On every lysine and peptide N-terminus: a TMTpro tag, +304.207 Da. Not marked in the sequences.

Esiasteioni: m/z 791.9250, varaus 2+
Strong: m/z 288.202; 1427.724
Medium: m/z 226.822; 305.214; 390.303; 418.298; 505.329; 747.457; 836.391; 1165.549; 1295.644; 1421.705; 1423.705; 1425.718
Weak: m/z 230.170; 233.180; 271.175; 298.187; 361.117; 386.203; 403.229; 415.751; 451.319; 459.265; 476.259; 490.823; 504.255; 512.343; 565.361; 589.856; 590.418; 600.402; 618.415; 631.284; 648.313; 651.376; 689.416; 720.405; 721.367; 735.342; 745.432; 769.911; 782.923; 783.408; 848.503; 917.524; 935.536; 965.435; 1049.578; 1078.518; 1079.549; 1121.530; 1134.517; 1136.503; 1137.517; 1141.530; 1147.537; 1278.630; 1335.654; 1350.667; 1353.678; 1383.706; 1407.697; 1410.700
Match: ISIETSNMDIR
Assignment confidence: very strong
Runners-up: n/a
Mods: only the fixed ones; Formula: C60[13C]7H116N16[15N]2O23S; Theoretical neutral mass: 1581.8357 Da; Cleavages seen: 9 of 10; Protein's organism: Bdellovibrio bacteriovorus; Residues whose order the peaks leave open: I10-R11
Marked peaks:
y2-17: 271.175
y2: 288.202
whole tag: 305.214
internal-NMD: 361.117
y3-17: 386.203
a1: 390.303
y3: 403.229
b1: 418.298
b2: 505.329
a3: 590.418
b3-18: 600.402
b3: 618.415
y5-17: 631.284
y5: 648.313
y6: 735.342
b4: 747.457
parent-18^2+: 782.923
parent-17^2+: 783.408
y7: 836.391
b5: 848.503
b6-18: 917.524
b6: 935.536
y8: 965.435
b7: 1049.578
y9: 1078.518
y10-18: 1147.537
y10: 1165.549
b9: 1295.644

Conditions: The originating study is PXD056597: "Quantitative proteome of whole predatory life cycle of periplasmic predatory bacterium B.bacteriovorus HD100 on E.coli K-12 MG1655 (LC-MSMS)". The sample was prepared from Bdellovibrio bacteriovorus HD100. Conditions of this sample: strain: HD100 and K-12 MG1655; material: cell pellet; genotype: wild type; medium: Ca/HEPES buffer. The digestion used trypsin. Instrument used: Orbitrap Fusion Lumos.